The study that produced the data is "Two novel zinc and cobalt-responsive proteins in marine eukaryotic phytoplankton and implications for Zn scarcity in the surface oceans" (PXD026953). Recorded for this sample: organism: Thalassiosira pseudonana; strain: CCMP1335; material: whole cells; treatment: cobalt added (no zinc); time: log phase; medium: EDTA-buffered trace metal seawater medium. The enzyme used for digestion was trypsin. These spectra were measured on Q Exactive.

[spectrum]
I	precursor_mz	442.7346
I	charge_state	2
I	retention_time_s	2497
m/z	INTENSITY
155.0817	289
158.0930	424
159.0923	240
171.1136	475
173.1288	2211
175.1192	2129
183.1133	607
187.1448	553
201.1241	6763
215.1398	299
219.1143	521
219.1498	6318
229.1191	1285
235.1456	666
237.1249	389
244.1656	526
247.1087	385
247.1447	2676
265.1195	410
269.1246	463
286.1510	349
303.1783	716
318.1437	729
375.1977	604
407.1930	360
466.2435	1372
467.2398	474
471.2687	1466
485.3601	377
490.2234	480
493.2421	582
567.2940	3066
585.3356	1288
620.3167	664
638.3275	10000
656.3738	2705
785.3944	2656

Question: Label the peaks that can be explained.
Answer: 158.0930 = y1-NH3 | 175.1192 = y1 | 219.1143 = internal FA | 219.1498 = a2 | 237.1249 = internal TY-CO | 247.1087 = internal TY-H2O | 247.1447 = b2 | 265.1195 = internal TY | 286.1510 = y3-NH3 | 303.1783 = y3 | 407.1930 = internal ATYA | 466.2435 = y4 | 567.2940 = y5 | 620.3167 = y6-H2O | 638.3275 = y6 | 785.3944 = y7

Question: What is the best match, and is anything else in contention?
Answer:
#1 VFATYAGR: very high, 99%

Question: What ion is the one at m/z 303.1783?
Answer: That's y3 at m/z 303.1783, in other words the last 3 residues (AGR), charge 1+.

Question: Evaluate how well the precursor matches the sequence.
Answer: The computed m/z is 442.7349; the error is therefore -0.6 ppm.

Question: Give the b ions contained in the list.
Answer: b2.

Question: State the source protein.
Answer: Ubiquitin-like domain-containing protein (THAPSDRAFT_33780, B8BZG8, Thalassiosira pseudonana), residues 19 to 26.